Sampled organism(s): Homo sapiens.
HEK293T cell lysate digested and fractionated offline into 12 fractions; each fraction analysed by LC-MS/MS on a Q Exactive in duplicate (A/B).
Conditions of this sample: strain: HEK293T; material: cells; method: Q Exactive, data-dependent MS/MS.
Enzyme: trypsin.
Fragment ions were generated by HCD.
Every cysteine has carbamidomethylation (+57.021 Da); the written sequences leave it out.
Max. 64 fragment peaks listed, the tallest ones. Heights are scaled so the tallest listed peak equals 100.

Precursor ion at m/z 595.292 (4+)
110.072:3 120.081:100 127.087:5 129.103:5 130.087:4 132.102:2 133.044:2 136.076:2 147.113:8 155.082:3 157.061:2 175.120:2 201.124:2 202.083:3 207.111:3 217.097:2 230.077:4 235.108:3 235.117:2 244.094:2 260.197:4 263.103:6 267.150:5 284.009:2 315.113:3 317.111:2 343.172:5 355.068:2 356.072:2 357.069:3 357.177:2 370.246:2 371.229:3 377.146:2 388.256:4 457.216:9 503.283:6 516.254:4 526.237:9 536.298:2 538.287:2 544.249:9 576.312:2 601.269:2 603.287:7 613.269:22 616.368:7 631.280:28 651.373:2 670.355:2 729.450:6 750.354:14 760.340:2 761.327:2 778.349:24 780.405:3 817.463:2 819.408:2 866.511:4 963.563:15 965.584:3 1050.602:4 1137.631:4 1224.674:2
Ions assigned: 110.072 is Imm-H | 120.081 is Imm-F | 129.103 is y1-H2O | 130.087 is y1-NH3 | 147.113 is y1 | 202.083 is int. NS | 207.111 is int. SF-CO | 217.097 is int. SF-H2O | 230.077 is int. DN | 235.108 is int. SF | 244.094 is int. DQ | 260.197 is y2 | 263.103 is int. FD | 317.111 is int. DNS | 343.172 is b3 | 357.177 is int. LDQ | 370.246 is y3-H2O | 371.229 is y3-NH3 | 377.146 is int. FDN | 388.256 is y3 | 457.216 is b4 | 503.283 is y4 | 516.254 is a5 | 526.237 is b5-H2O | 544.249 is b5 | 576.312 is int. PHLLD | 603.287 is a6 | 613.269 is b6-H2O | 616.368 is y5 | 631.280 is b6 | 729.450 is y6 | 750.354 is a7 | 760.340 is b7-H2O | 761.327 is b7-NH3 | 778.349 is b7 | 866.511 is y7 | 963.563 is y8 | 1050.602 is y9 | 1137.631 is y10
Top hit: RDANSSFFDNSSSPHLLDQLK (confidence 0.99)
Intensity explained: 85%; Stretches of unproven order: R1-A3, F8-S11